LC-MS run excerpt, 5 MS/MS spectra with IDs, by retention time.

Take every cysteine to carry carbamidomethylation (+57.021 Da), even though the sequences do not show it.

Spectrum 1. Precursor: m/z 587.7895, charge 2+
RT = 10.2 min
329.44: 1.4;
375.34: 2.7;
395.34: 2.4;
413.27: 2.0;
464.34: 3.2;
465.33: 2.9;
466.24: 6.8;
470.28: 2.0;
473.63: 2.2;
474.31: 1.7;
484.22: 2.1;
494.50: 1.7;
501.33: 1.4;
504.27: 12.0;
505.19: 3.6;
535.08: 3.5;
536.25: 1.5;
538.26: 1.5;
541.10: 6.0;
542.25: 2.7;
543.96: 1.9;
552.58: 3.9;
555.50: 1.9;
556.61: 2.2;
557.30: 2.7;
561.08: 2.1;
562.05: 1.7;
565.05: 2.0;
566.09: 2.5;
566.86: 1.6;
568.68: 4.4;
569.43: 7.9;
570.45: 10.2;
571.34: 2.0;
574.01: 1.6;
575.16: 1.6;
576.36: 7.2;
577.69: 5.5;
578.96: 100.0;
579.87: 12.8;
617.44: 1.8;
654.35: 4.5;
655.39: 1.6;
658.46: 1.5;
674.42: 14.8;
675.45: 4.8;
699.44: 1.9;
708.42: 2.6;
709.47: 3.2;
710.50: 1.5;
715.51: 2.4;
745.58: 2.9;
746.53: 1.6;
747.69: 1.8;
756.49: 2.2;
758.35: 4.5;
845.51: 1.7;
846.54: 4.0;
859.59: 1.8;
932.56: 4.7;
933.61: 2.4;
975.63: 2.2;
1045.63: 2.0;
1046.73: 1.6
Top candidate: QAETAGIEAER
Conf.: 99%
Peaks accounted for:
329.44: 1.4 [?];
375.34: 2.7 [y3];
395.34: 2.4 [?];
413.27: 2.0 [?];
464.34: 3.2 [?];
465.33: 2.9 [?];
466.24: 6.8 [?];
470.28: 2.0 [?];
473.63: 2.2 [?];
474.31: 1.7 [?];
484.22: 2.1 [b5-17];
494.50: 1.7 [?];
501.33: 1.4 [?];
504.27: 12.0 [y4];
505.19: 3.6 [y4 iso1];
535.08: 3.5 [?];
536.25: 1.5 [?];
538.26: 1.5 [?];
541.10: 6.0 [?];
542.25: 2.7 [?];
543.96: 1.9 [?];
552.58: 3.9 [?];
555.50: 1.9 [?];
556.61: 2.2 [?];
557.30: 2.7 [?];
561.08: 2.1 [?];
562.05: 1.7 [?];
565.05: 2.0 [?];
566.09: 2.5 [?];
566.86: 1.6 [?];
568.68: 4.4 [?];
569.43: 7.9 [?];
570.45: 10.2 [?];
571.34: 2.0 [?];
574.01: 1.6 [?];
575.16: 1.6 [?];
576.36: 7.2 [?];
577.69: 5.5 [?];
578.96: 100.0 [precursor-18^2];
579.87: 12.8 [?];
617.44: 1.8 [?];
654.35: 4.5 [b7-17];
655.39: 1.6 [b7-17 iso1];
658.46: 1.5 [?];
674.42: 14.8 [y6];
675.45: 4.8 [y6 iso1];
699.44: 1.9 [?];
708.42: 2.6 [?];
709.47: 3.2 [?];
710.50: 1.5 [?];
715.51: 2.4 [?];
745.58: 2.9 [y7];
746.53: 1.6 [y7 iso1];
747.69: 1.8 [?];
756.49: 2.2 [?];
758.35: 4.5 [?];
845.51: 1.7 [?];
846.54: 4.0 [y8];
859.59: 1.8 [?];
932.56: 4.7 [?];
933.61: 2.4 [?];
975.63: 2.2 [y9];
1045.63: 2.0 [?];
1046.73: 1.6 [?]

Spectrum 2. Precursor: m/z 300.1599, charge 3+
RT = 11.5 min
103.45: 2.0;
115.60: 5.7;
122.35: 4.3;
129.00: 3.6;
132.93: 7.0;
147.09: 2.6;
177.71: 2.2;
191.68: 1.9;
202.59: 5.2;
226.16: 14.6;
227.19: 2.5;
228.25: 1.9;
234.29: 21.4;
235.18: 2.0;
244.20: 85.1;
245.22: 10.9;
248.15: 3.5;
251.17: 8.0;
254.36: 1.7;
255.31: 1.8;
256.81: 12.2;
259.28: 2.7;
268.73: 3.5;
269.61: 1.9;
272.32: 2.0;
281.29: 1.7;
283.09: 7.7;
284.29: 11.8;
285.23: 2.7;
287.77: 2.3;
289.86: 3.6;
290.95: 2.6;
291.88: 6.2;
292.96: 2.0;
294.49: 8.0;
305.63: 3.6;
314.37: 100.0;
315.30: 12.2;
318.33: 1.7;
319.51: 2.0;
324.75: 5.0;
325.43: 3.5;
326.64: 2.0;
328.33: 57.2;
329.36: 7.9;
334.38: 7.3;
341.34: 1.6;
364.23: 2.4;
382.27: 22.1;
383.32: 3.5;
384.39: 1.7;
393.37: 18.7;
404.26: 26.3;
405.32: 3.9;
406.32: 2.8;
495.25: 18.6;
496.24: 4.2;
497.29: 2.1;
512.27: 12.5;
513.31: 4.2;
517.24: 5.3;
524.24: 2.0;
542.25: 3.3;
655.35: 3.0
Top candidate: LHMLCPK
Conf.: 99%
Peaks accounted for:
103.45: 2.0 [?];
115.60: 5.7 [?];
122.35: 4.3 [?];
129.00: 3.6 [?];
132.93: 7.0 [?];
147.09: 2.6 [y1];
177.71: 2.2 [?];
191.68: 1.9 [?];
202.59: 5.2 [?];
226.16: 14.6 [y2-18];
227.19: 2.5 [?];
228.25: 1.9 [?];
234.29: 21.4 [?];
235.18: 2.0 [?];
244.20: 85.1 [y2];
245.22: 10.9 [?];
248.15: 3.5 [b4^2];
251.17: 8.0 [b2];
254.36: 1.7 [?];
255.31: 1.8 [?];
256.81: 12.2 [?];
259.28: 2.7 [y4^2];
268.73: 3.5 [?];
269.61: 1.9 [?];
272.32: 2.0 [?];
281.29: 1.7 [?];
283.09: 7.7 [?];
284.29: 11.8 [?];
285.23: 2.7 [?];
287.77: 2.3 [?];
289.86: 3.6 [?];
290.95: 2.6 [?];
291.88: 6.2 [?];
292.96: 2.0 [?];
294.49: 8.0 [precursor-18^3];
305.63: 3.6 [?];
314.37: 100.0 [?];
315.30: 12.2 [?];
318.33: 1.7 [?];
319.51: 2.0 [?];
324.75: 5.0 [y5^2];
325.43: 3.5 [?];
326.64: 2.0 [?];
328.33: 57.2 [b5^2];
329.36: 7.9 [?];
334.38: 7.3 [?];
341.34: 1.6 [?];
364.23: 2.4 [b3-18];
382.27: 22.1 [b3];
383.32: 3.5 [b3 iso1];
384.39: 1.7 [?];
393.37: 18.7 [y6^2];
404.26: 26.3 [y3];
405.32: 3.9 [y3 iso1];
406.32: 2.8 [?];
495.25: 18.6 [b4];
496.24: 4.2 [b4 iso1];
497.29: 2.1 [?];
512.27: 12.5 [?];
513.31: 4.2 [?];
517.24: 5.3 [y4];
524.24: 2.0 [?];
542.25: 3.3 [?];
655.35: 3.0 [b5]

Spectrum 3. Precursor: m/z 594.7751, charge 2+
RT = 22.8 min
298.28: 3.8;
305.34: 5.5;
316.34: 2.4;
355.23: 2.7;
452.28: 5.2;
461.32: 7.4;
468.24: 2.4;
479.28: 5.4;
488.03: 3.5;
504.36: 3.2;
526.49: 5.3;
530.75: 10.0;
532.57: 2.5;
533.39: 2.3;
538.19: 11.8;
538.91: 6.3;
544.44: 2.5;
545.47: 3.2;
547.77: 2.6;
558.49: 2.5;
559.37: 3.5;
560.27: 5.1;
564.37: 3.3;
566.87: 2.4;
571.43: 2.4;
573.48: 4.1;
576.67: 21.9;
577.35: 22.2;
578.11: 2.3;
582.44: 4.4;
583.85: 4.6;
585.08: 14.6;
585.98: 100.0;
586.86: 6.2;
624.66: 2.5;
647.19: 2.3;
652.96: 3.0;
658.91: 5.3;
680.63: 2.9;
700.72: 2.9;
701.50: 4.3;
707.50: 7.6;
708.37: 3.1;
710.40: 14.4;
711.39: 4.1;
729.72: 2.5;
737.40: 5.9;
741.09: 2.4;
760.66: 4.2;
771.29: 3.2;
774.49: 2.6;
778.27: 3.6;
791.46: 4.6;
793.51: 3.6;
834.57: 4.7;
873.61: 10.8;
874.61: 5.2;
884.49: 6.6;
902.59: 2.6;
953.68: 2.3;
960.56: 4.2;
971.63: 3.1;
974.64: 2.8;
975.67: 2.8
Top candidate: [Acetyl]-ATTYEEFSAK
Conf.: 99%
Peaks accounted for:
298.28: 3.8 [b3-18];
305.34: 5.5 [y3];
316.34: 2.4 [?];
355.23: 2.7 [?];
452.28: 5.2 [y4];
461.32: 7.4 [b4-18];
468.24: 2.4 [?];
479.28: 5.4 [b4];
488.03: 3.5 [?];
504.36: 3.2 [?];
526.49: 5.3 [?];
530.75: 10.0 [?];
532.57: 2.5 [?];
533.39: 2.3 [?];
538.19: 11.8 [y9^2];
538.91: 6.3 [?];
544.44: 2.5 [?];
545.47: 3.2 [?];
547.77: 2.6 [?];
558.49: 2.5 [?];
559.37: 3.5 [?];
560.27: 5.1 [?];
564.37: 3.3 [y5-17];
566.87: 2.4 [?];
571.43: 2.4 [?];
573.48: 4.1 [?];
576.67: 21.9 [?];
577.35: 22.2 [?];
578.11: 2.3 [?];
582.44: 4.4 [?];
583.85: 4.6 [?];
585.08: 14.6 [?];
585.98: 100.0 [precursor-18^2];
586.86: 6.2 [?];
624.66: 2.5 [?];
647.19: 2.3 [?];
652.96: 3.0 [?];
658.91: 5.3 [?];
680.63: 2.9 [?];
700.72: 2.9 [?];
701.50: 4.3 [?];
707.50: 7.6 [?];
708.37: 3.1 [?];
710.40: 14.4 [y6];
711.39: 4.1 [y6 iso1];
729.72: 2.5 [?];
737.40: 5.9 [b6];
741.09: 2.4 [?];
760.66: 4.2 [?];
771.29: 3.2 [?];
774.49: 2.6 [?];
778.27: 3.6 [?];
791.46: 4.6 [?];
793.51: 3.6 [?];
834.57: 4.7 [?];
873.61: 10.8 [y7];
874.61: 5.2 [y7 iso1];
884.49: 6.6 [b7];
902.59: 2.6 [?];
953.68: 2.3 [?];
960.56: 4.2 [?];
971.63: 3.1 [?];
974.64: 2.8 [?];
975.67: 2.8 [?]

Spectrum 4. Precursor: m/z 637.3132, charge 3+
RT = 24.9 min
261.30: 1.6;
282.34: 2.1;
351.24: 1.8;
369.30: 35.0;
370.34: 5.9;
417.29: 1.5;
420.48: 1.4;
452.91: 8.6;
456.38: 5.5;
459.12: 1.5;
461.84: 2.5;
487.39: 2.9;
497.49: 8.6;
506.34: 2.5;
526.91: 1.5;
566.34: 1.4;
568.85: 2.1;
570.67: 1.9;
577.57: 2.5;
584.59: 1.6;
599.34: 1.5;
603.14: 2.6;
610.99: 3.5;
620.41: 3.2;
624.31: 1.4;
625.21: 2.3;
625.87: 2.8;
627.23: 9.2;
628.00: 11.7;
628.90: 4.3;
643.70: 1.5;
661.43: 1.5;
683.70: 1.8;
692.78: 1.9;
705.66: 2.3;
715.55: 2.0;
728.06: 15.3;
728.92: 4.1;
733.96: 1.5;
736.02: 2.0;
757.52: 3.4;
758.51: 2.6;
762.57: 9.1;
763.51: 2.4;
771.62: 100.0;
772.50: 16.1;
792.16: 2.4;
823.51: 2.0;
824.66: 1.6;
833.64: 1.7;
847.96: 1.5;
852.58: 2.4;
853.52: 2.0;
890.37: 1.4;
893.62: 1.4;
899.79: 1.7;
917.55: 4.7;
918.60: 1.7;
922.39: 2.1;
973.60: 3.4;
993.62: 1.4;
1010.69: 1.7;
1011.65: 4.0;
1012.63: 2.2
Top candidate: HIALAPFTAACDDASPPR
Conf.: 90%
Peaks accounted for:
261.30: 1.6 [?];
282.34: 2.1 [?];
351.24: 1.8 [?];
369.30: 35.0 [y3];
370.34: 5.9 [y3 iso1];
417.29: 1.5 [?];
420.48: 1.4 [?];
452.91: 8.6 [b9-18^2];
456.38: 5.5 [y4];
459.12: 1.5 [?];
461.84: 2.5 [b9^2];
487.39: 2.9 [?];
497.49: 8.6 [b10^2];
506.34: 2.5 [b5];
526.91: 1.5 [?];
566.34: 1.4 [?];
568.85: 2.1 [?];
570.67: 1.9 [?];
577.57: 2.5 [b11^2];
584.59: 1.6 [?];
599.34: 1.5 [?];
603.14: 2.6 [?];
610.99: 3.5 [?];
620.41: 3.2 [?];
624.31: 1.4 [?];
625.21: 2.3 [?];
625.87: 2.8 [?];
627.23: 9.2 [?];
628.00: 11.7 [?];
628.90: 4.3 [?];
643.70: 1.5 [?];
661.43: 1.5 [?];
683.70: 1.8 [?];
692.78: 1.9 [?];
705.66: 2.3 [?];
715.55: 2.0 [?];
728.06: 15.3 [b14^2];
728.92: 4.1 [?];
733.96: 1.5 [?];
736.02: 2.0 [?];
757.52: 3.4 [y7];
758.51: 2.6 [?];
762.57: 9.1 [b15-18^2];
763.51: 2.4 [?];
771.62: 100.0 [b15^2];
772.50: 16.1 [?];
792.16: 2.4 [?];
823.51: 2.0 [?];
824.66: 1.6 [?];
833.64: 1.7 [?];
847.96: 1.5 [?];
852.58: 2.4 [?];
853.52: 2.0 [?];
890.37: 1.4 [?];
893.62: 1.4 [?];
899.79: 1.7 [?];
917.55: 4.7 [y8];
918.60: 1.7 [y8 iso1];
922.39: 2.1 [?];
973.60: 3.4 [?];
993.62: 1.4 [?];
1010.69: 1.7 [?];
1011.65: 4.0 [?];
1012.63: 2.2 [?]

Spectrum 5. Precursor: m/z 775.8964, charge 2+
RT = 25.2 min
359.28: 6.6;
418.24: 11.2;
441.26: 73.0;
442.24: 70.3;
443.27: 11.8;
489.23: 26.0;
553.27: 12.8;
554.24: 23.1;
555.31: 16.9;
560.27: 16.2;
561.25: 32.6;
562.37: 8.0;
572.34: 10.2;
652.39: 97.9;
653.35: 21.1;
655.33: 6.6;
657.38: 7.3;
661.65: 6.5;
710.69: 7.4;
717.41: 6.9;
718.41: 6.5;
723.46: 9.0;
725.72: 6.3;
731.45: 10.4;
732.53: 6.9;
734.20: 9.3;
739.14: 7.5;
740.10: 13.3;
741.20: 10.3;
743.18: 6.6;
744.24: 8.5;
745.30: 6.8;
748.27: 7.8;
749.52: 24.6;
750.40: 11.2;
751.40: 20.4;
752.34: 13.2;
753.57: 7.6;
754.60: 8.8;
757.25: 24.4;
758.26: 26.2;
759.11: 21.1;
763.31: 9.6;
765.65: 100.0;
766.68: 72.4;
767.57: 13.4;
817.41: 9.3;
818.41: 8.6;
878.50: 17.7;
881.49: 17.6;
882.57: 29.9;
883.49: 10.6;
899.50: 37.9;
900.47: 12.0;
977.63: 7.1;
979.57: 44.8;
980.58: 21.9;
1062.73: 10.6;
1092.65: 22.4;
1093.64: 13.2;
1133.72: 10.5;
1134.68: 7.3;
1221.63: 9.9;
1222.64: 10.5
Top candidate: NNTEITLIYANER
Conf.: 99%
Peaks accounted for:
359.28: 6.6 [?];
418.24: 11.2 [y3];
441.26: 73.0 [b4-18];
442.24: 70.3 [?];
443.27: 11.8 [?];
489.23: 26.0 [y4];
553.27: 12.8 [?];
554.24: 23.1 [b5-18];
555.31: 16.9 [?];
560.27: 16.2 [?];
561.25: 32.6 [?];
562.37: 8.0 [?];
572.34: 10.2 [b5];
652.39: 97.9 [y5];
653.35: 21.1 [y5 iso1];
655.33: 6.6 [b6-18];
657.38: 7.3 [?];
661.65: 6.5 [?];
710.69: 7.4 [?];
717.41: 6.9 [?];
718.41: 6.5 [?];
723.46: 9.0 [?];
725.72: 6.3 [?];
731.45: 10.4 [?];
732.53: 6.9 [?];
734.20: 9.3 [?];
739.14: 7.5 [?];
740.10: 13.3 [?];
741.20: 10.3 [?];
743.18: 6.6 [?];
744.24: 8.5 [?];
745.30: 6.8 [?];
748.27: 7.8 [?];
749.52: 24.6 [?];
750.40: 11.2 [?];
751.40: 20.4 [?];
752.34: 13.2 [?];
753.57: 7.6 [?];
754.60: 8.8 [?];
757.25: 24.4 [?];
758.26: 26.2 [?];
759.11: 21.1 [?];
763.31: 9.6 [?];
765.65: 100.0 [y6];
766.68: 72.4 [?];
767.57: 13.4 [?];
817.41: 9.3 [?];
818.41: 8.6 [?];
878.50: 17.7 [y7];
881.49: 17.6 [b8-18];
882.57: 29.9 [b8-17];
883.49: 10.6 [b8-17 iso1];
899.50: 37.9 [b8];
900.47: 12.0 [b8 iso1];
977.63: 7.1 [?];
979.57: 44.8 [y8];
980.58: 21.9 [y8 iso1];
1062.73: 10.6 [b9];
1092.65: 22.4 [y9];
1093.64: 13.2 [y9 iso1];
1133.72: 10.5 [b10];
1134.68: 7.3 [b10 iso1];
1221.63: 9.9 [y10];
1222.64: 10.5 [?]

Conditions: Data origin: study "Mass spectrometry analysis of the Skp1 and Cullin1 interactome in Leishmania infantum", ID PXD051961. Organism of origin: Leishmania infantum. Affinity purification–mass spectrometry was used to define the interactomes of the Cullin-1-RING ligase components SKP1 and CUL1 in Leishmania infantum promastigotes. Lines expressing endogenously tagged 3xmyc-mCherry::SKP1 or 3xmyc-mCherry::CUL1 (three replicates each) were immunoprecipitated with anti-myc beads and compared to the untagged parental Cas9 T7 line (two replicates) as a negative control. Conditions of this sample: material: promastigote cells; genotype: 3xmyc-mCherry::CUL1 tagged; treatment: anti-myc pull-down, bait CUL1; extract: anti-myc immunoprecipitate, on-bead tryptic digest. Proteolysis: trypsin. Mass spectrometer: LTQ Orbitrap Velos. Fragmentation method: CID. MS2 resolution: low (0.5 m/z tolerance).